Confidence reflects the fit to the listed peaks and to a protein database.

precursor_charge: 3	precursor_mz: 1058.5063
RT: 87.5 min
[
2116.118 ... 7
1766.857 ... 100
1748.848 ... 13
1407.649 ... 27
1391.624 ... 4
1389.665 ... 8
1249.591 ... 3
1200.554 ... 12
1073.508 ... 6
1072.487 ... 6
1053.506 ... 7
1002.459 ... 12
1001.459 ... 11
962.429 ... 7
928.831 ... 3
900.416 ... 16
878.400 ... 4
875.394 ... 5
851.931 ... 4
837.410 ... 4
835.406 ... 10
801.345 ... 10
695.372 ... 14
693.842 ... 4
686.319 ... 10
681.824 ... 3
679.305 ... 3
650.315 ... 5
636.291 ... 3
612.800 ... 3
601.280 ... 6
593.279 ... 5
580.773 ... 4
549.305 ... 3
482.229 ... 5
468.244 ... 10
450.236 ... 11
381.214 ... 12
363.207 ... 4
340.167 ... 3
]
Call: EGVAFQNFNLEGTPPSVSVQATVDGFM[+15.9949]STK
Match confidence: highly likely
Chemical formula: C139H213N35O48S
Precursor error: -1.6 ppm
Explained intensity: 69%
Backbone bonds with an ion: 11 of 29
Precursor neutral mass: 3172.497 Da
Annotation: 482.229 y4 | 686.319 y6 | 801.345 y7 | 900.416 y8 | 1001.459 y9 | 1072.487 y10 | 1200.554 y11 | 650.315 y12^2 | 835.406 y16^2 | 1766.857 y17 | 1249.591 b11 | 1407.649 b13 | 1748.848 y17-18 | 875.394 b8-18 | 381.214 int. PPSV | 468.244 int. PPSVS | 1002.459 y9 13C

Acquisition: Digestion protease: trypsin. The instrument was timsTOF Pro.